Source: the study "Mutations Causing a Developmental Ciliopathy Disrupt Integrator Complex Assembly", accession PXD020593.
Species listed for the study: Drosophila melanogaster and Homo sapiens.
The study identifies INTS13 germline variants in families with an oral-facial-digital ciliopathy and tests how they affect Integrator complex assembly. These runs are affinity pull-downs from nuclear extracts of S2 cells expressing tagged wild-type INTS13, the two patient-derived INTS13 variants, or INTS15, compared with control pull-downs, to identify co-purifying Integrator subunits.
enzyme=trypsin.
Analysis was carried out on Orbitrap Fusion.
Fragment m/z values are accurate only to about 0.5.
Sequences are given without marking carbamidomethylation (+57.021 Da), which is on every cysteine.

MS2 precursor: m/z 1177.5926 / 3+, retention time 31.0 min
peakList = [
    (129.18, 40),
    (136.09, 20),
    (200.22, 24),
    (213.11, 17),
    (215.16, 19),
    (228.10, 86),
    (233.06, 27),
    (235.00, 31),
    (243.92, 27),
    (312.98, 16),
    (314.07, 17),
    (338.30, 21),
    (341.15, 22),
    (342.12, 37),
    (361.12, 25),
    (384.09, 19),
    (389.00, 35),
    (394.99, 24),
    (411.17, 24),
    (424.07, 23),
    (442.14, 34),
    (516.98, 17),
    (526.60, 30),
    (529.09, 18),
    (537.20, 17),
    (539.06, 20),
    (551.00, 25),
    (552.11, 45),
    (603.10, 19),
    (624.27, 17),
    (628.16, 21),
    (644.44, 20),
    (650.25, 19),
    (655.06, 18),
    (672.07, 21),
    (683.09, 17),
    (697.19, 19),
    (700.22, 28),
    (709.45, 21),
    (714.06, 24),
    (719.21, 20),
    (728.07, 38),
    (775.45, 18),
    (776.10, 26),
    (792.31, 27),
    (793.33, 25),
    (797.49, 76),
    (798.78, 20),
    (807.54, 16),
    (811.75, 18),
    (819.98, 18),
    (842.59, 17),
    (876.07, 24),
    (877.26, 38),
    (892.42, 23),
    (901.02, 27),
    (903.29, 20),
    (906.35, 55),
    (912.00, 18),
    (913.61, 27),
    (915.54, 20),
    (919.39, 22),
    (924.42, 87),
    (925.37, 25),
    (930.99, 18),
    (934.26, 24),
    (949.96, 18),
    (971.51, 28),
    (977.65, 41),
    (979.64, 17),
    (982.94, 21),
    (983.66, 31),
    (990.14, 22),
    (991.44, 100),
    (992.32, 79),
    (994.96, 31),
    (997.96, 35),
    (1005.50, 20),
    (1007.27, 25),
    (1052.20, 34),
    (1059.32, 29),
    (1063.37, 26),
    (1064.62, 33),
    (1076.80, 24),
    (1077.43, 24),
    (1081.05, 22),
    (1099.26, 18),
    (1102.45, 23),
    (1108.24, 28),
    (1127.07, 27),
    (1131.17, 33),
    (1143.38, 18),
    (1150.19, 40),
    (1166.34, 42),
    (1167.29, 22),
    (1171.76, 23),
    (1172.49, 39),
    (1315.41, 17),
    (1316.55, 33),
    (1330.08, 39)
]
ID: NLITLGGQHQGIFGLPMCPTLTEKPCDYITR
ID confidence: 90%
PTMs: only the fixed ones; Molecular formula: C155H248N42O46S3; Precursor mass error: +1.1 ppm; Share of listed intensity explained: 28%; Backbone bonds with an ion: 11 of 30; Neutral mass: 3529.756 Da
Peak annotations: 991.44 is y16 2+, 924.42 is y7, 228.10 is b2, 797.49 is b8 or y13 2+, 552.11 is y4, 1150.19 is y19 2+, 877.26 is y14 2+, 389.00 is y3, 1052.20 is y8, 442.14 is b4, 925.37 is y7 isotope, 1076.80 is y18 2+, 1171.76 is parent-H2O 3+, 424.07 is b4-H2O, 1102.45 is b11-NH3, 341.15 is b3, 136.09 is immonium Y, 650.25 is y5-NH3, 775.45 is b15 2+, 537.20 is b5-H2O